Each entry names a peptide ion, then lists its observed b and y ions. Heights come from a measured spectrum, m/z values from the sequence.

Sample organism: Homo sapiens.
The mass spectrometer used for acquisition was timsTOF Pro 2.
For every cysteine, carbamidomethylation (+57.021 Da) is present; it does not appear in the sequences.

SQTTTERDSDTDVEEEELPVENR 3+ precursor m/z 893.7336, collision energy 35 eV
216.098, 57% b2
289.162, 53% y2
307.666, 63% y5++
418.193, 48% b4
418.204, 32% y3
493.251, 39% y8++
517.273, 24% y4
557.772, 56% y9++
561.239, 35% b10++
614.326, 100% y5
648.284, 42% b6
669.276, 50% b12++
718.810, 53% b13++
727.410, 36% y6
783.332, 64% b14++
804.385, 24% b7
847.853, 47% b15++
856.452, 30% y7
912.374, 49% b16++
976.896, 36% b17++
985.495, 34% y8
1033.438, 49% b18++
1080.980, 35% y18++
1114.537, 35% y9
1121.471, 26% b10
1131.498, 32% b20++
1182.028, 52% y20++
1243.580, 32% y10
1337.545, 21% b12

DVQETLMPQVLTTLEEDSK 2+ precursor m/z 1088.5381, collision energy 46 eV
343.161, 100% b3
472.204, 90% b4
478.214, 76% y4
573.251, 67% b5
607.257, 70% y5
686.336, 84% b6
720.341, 53% y6
817.376, 56% b7
821.389, 61% y7
1035.521, 59% y9
1254.640, 38% b11
1359.700, 64% y12
1490.741, 45% y13

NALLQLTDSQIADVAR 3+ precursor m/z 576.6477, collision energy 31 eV
299.171, 48% b3
345.224, 100% y3
412.255, 44% b4
460.251, 51% y4
531.289, 92% y5
540.314, 29% b5
594.815, 90% y11++
644.373, 50% y6
653.398, 35% b6
859.463, 26% y8
869.473, 57% b8
974.490, 18% y9
1075.538, 41% y10
1084.563, 41% b10
1188.622, 23% y11

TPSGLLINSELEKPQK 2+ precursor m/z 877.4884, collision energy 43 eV
286.140, 29% b3
343.161, 46% b4
372.224, 89% y3
456.245, 26% b5
500.319, 100% y4
569.329, 26% b6
682.413, 13% b7
742.446, 26% y6
871.488, 31% y7
883.488, 23% b9
958.520, 21% y8
1012.531, 19% b10
1072.563, 25% y9
1185.647, 18% y10
1254.658, 36% b12